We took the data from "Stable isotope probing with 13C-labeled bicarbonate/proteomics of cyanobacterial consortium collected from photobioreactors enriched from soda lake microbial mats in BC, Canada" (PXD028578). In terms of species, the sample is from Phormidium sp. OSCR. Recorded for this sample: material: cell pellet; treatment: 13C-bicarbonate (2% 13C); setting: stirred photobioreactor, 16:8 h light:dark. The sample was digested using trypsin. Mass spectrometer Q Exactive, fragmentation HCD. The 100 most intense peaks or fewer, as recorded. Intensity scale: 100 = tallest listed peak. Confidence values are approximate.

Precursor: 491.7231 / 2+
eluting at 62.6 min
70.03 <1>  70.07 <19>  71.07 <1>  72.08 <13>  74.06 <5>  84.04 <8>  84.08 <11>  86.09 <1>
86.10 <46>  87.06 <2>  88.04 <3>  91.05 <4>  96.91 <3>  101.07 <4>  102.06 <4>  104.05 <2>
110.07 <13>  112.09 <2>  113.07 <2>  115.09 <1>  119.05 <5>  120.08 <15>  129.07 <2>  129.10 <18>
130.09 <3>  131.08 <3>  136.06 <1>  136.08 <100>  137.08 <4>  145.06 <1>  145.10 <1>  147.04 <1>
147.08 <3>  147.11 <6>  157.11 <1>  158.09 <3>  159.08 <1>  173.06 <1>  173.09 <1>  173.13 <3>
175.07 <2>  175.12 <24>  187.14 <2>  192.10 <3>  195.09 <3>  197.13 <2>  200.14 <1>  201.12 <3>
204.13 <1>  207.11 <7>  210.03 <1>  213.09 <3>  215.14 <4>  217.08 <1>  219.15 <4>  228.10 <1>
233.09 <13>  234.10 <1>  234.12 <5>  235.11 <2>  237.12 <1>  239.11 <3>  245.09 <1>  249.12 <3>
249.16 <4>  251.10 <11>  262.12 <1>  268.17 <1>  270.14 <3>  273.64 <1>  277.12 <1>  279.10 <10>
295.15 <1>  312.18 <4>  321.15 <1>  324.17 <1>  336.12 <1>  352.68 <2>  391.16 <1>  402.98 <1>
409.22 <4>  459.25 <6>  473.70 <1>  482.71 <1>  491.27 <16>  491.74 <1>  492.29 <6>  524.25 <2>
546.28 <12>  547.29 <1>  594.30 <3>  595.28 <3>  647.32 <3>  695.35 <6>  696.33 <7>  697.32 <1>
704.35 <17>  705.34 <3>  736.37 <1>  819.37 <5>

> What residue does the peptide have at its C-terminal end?
Arginine (R)

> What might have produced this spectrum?
YDGTSFHR
Conf.: very strong

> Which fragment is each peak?
immonium T 74.06, immonium D 88.04, immonium H 110.07, immonium R-NH3 112.09, immonium F 120.08, internal-GT-CO 131.08, immonium Y 136.08, immonium Y isotope 137.08, internal-DG-CO 145.06, y1-H2O 157.11, y1-NH3 158.09, internal-GT 159.08, internal-DG 173.06, y1 175.12, internal-SF-CO 207.11, internal-SF 235.11, a2 251.10, y4 2+ 273.64, b2 279.10, y2-NH3 295.15, y2 312.18, y5 2+ 324.17, b3 336.12, y6 2+ 352.68, y3 459.25, prec-H2O 2+ 482.71, y4 546.28, y5 647.32, y6 704.35, y7 819.37

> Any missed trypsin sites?
Missed cleavages: none.

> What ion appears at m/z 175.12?
m/z 175.12 represents y1, namely the last residue (R), charge 1+.

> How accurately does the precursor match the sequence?
Theory gives m/z 491.7225; the error is then +1.2 ppm.

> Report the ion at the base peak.
Identity of m/z 136.08: immonium Y - the immonium ion of tyrosine.